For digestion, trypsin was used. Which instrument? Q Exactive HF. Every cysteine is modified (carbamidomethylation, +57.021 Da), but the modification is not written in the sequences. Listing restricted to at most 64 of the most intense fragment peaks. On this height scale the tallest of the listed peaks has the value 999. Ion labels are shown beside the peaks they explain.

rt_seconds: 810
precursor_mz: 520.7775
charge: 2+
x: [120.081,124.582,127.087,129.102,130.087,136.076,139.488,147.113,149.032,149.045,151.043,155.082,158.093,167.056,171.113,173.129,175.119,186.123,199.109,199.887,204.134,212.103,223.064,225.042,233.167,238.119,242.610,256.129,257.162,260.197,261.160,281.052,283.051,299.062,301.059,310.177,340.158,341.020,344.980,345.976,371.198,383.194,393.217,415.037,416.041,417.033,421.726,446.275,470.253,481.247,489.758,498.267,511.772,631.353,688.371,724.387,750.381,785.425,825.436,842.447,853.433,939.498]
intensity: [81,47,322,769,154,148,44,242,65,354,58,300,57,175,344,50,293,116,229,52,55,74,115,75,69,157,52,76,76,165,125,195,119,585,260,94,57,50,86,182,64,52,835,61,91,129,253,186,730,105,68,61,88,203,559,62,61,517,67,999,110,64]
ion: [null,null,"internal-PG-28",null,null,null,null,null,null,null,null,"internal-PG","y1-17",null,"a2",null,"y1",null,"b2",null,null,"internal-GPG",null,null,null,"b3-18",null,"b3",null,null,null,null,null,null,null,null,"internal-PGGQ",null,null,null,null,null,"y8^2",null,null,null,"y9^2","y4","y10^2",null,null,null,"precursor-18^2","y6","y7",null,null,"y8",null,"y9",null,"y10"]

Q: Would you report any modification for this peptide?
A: No modifications to list.

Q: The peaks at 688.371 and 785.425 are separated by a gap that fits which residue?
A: The gap comes to 97.054. The residue that fits is proline (P), residue mass 97.053.

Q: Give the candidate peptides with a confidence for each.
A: TPGPGGQSALR
Est. probability: 0.99

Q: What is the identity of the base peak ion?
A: At m/z 842.447: y9, corresponding to the last 9 residues (GPGGQSALR), charge 1+.

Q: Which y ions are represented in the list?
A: y1, y4, y6, y7, y8, y9 and y10.

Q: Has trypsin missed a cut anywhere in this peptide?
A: Missed sites: 0.

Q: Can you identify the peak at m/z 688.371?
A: Peak m/z 688.371 -> y7: the last 7 residues (GGQSALR), charge 1+.